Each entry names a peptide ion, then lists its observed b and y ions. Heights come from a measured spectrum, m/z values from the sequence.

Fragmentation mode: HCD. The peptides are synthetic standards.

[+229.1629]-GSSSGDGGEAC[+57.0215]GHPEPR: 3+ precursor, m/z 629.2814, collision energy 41
(272.172 | 100) <y2>
(175.119 | 72) <y1>
(498.267 | 58) <y4>
(720.336 | 35) <b6>
(834.379 | 25) <b8>
(605.309 | 19) <b5>
(963.422 | 16) <b9>
(548.288 | 12) <b4>
(692.347 | 12) <y6>
(461.256 | 11) <b3>
(777.358 | 11) <b7>
(374.224 | 9) <b2>
(635.326 | 7) <y5>
(852.378 | 7) <y7>
(923.415 | 7) <y8>
(1034.459 | 7) <b10>
(287.192 | 6) <b1>
(318.167 | 6) <y5 2+>
(401.214 | 4) <y3>
(1166.501 | 4) <y11>

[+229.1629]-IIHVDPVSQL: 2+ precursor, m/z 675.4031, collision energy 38
(404.250 | 100) <b5 2+>
(807.493 | 25) <b5>
(593.397 | 20) <b3>
(456.338 | 19) <b2>
(452.776 | 18) <b6 2+>
(343.254 | 11) <b1>
(692.466 | 8) <b4>
(502.311 | 5) <b7 2+>
(347.193 | 3) <y3>
(543.314 | 3) <y5>
(260.160 | 2) <y2>
(545.827 | 2) <b8 2+>
(904.545 | 1) <b6>
(1003.614 | 1) <b7>

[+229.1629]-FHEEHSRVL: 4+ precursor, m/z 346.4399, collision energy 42
(377.239 | 100) <b1>
(474.303 | 45) <y4>
(514.298 | 32) <b2>
(231.170 | 23) <y2>
(257.652 | 18) <b2 2+>
(322.174 | 9) <b3 2+>
(387.271 | 9) <y3>
(611.362 | 9) <y5>
(643.340 | 9) <b3>
(132.102 | 5) <y1>
(306.185 | 5) <y5 2+>
(772.383 | 5) <b4>

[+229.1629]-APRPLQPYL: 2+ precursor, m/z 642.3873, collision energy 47
(301.207 | 100) <b1>
(295.165 | 43) <y2>
(392.218 | 19) <y3>
(446.782 | 18) <b6 2+>
(764.498 | 12) <b5>
(382.753 | 10) <b5 2+>
(495.308 | 10) <b7 2+>
(983.567 | 10) <y8>
(326.211 | 8) <b4 2+>
(554.361 | 8) <b3>
(892.557 | 8) <b6>
(132.102 | 3) <y1>
(651.414 | 3) <b4>
(730.413 | 3) <y6>

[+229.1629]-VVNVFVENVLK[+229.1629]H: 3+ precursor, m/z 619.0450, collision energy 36
(641.418 | 100) <b4>
(156.077 | 96) <y1>
(513.335 | 59) <y2>
(542.350 | 59) <b3>
(788.487 | 59) <b5>
(626.419 | 51) <y3>
(313.713 | 24) <y3 2+>
(329.239 | 18) <b1>
(887.555 | 15) <b6>
(428.307 | 14) <b2>
(257.171 | 13) <y2 2+>
(839.530 | 12) <y5>
(420.269 | 11) <y5 2+>
(850.529 | 11) <b11 2+>
(968.573 | 11) <y6>
(1016.598 | 11) <b7>
(363.247 | 10) <y4 2+>
(725.487 | 9) <y4>
(1130.641 | 9) <b8>
(484.790 | 7) <y6 2+>
(1067.641 | 4) <y7>
(534.324 | 3) <y7 2+>
(1214.709 | 2) <y8>
(1229.709 | 2) <b9>
(607.858 | 1) <y8 2+>

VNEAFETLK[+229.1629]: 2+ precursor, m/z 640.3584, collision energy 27
(590.407 | 100) <y3>
(376.276 | 97) <y1>
(719.450 | 95) <y4>
(866.518 | 88) <y5>
(489.360 | 64) <y2>
(343.161 | 55) <b3>
(214.119 | 48) <b2>
(414.198 | 35) <b4>
(937.556 | 34) <y6>
(561.267 | 13) <b5>
(1066.598 | 12) <y7>
(690.309 | 8) <b6>
(590.824 | 4) <y8 2+>
(433.763 | 3) <y5 2+>
(533.803 | 3) <y7 2+>
(791.357 | 3) <b7>
(904.441 | 3) <b8>

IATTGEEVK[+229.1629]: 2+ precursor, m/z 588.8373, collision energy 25
(376.276 | 100) <y1>
(790.451 | 73) <y5>
(604.387 | 66) <y3>
(496.777 | 64) <y7 2+>
(475.344 | 57) <y2>
(891.498 | 39) <y6>
(733.429 | 33) <y4>
(185.128 | 29) <b2>
(286.176 | 17) <b3>
(446.253 | 14) <y6 2+>

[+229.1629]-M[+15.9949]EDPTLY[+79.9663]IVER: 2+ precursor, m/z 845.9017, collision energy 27
(621.275 | 100) <b3>
(1070.528 | 100) <y8>
(175.119 | 23) <y1>
(304.162 | 10) <y2>
(506.248 | 10) <b2>
(1185.555 | 9) <y9>
(377.206 | 8) <b1>
(1516.684 | 7) <b10>
(759.344 | 5) <y5>
(932.460 | 4) <b6>
(1175.489 | 4) <b7>
(1314.598 | 4) <y10>
(1387.642 | 4) <b9>
(1288.573 | 3) <b8>
(403.230 | 2) <y3>

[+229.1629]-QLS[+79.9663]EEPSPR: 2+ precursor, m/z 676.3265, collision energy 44
(456.257 | 100) <y4>
(358.229 | 59) <b1>
(272.172 | 28) <y2>
(175.119 | 24) <y1>
(471.313 | 16) <b2>
(585.299 | 15) <y5>
(714.342 | 5) <y6>

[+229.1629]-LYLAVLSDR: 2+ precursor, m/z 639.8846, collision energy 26
(175.119 | 100) <y1>
(1104.650 | 87) <b8>
(936.515 | 43) <y8>
(343.254 | 34) <b1>
(789.507 | 34) <b5>
(902.591 | 23) <b6>
(690.439 | 20) <b4>
(506.318 | 19) <b2>
(773.452 | 15) <y7>
(619.402 | 12) <b3>
(660.367 | 9) <y6>
(989.623 | 9) <b7>
(377.178 | 7) <y3>

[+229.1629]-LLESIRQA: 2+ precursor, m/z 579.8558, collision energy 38
(471.303 | 100) <b6 2+>
(672.413 | 80) <b4>
(585.381 | 67) <b3>
(343.254 | 60) <b1>
(816.457 | 53) <y7>
(574.331 | 47) <y5>
(785.497 | 33) <b5>
(456.338 | 27) <b2>
(535.332 | 27) <b7 2+>
(703.373 | 20) <y6>
(218.114 | 13) <y2>
(374.215 | 7) <y3>

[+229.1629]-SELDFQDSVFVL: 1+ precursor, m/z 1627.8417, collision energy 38
(674.356 | 100) <b4>
(446.245 | 42) <b2>
(1064.510 | 41) <b7>
(1151.542 | 20) <b8>
(821.424 | 17) <b5>
(559.329 | 16) <b3>
(317.202 | 12) <b1>
(949.483 | 12) <b6>
(1250.610 | 8) <b9>
(231.170 | 4) <y2>
(1397.679 | 3) <b10>

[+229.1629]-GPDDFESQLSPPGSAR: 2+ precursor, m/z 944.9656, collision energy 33
(614.298 | 100) <b4>
(499.271 | 87) <b3>
(584.315 | 74) <y6>
(287.192 | 35) <b1>
(1275.633 | 30) <y12>
(175.119 | 29) <y1>
(671.347 | 24) <y7>
(890.409 | 20) <b6>
(999.522 | 19) <y10>
(1305.616 | 19) <b10>
(1390.660 | 14) <y13>
(1105.500 | 13) <b8>
(1218.584 | 12) <b9>
(487.262 | 11) <y5>
(784.431 | 9) <y8>
(761.367 | 8) <b5>
(912.490 | 8) <y9>
(246.156 | 6) <y2>
(977.441 | 6) <b7>
(1128.564 | 5) <y11>
(333.188 | 3) <y3>
(390.210 | 3) <y4>
(384.244 | 2) <b2>
(1602.740 | 2) <y15>